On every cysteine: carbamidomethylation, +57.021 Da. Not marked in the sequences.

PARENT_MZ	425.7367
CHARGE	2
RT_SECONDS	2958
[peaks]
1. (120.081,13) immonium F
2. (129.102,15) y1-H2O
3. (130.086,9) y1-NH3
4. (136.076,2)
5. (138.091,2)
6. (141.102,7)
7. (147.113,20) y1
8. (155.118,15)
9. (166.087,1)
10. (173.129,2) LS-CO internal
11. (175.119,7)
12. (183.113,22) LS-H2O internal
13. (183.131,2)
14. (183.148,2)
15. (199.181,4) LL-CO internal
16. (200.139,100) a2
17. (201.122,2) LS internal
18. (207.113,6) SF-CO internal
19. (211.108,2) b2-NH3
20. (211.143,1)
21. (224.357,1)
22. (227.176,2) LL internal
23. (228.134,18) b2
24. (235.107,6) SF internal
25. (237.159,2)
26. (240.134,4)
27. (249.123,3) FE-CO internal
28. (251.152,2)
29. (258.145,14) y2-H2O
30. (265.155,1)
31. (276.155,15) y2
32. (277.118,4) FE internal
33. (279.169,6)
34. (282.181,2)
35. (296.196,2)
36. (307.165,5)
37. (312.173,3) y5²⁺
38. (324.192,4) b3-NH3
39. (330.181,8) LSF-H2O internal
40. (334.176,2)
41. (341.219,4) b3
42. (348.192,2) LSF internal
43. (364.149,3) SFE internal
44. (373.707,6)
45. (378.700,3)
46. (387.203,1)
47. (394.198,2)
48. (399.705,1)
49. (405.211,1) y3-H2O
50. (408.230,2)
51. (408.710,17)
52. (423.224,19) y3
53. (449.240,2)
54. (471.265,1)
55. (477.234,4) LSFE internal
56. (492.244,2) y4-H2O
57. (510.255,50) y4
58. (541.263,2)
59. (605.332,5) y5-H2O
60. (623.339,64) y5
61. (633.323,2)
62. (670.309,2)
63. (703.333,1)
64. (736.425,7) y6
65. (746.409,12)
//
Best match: NLLSFEK
Certainty: high, 99%
Also possible: n/a
Calculated mass: 849.4596 Da
Precursor error: -0.9 ppm
Backbone bonds with an ion: 6 of 6
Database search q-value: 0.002
Neutral mass: 849.459 Da
Stretches of unproven order: none

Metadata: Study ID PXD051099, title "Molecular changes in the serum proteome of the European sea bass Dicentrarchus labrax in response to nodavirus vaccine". Organism(s): Dicentrarchus labrax. Sample conditions: material: blood serum. Peptides were generated by digestion with trypsin. MS/MS acquired on Orbitrap Exploris 480.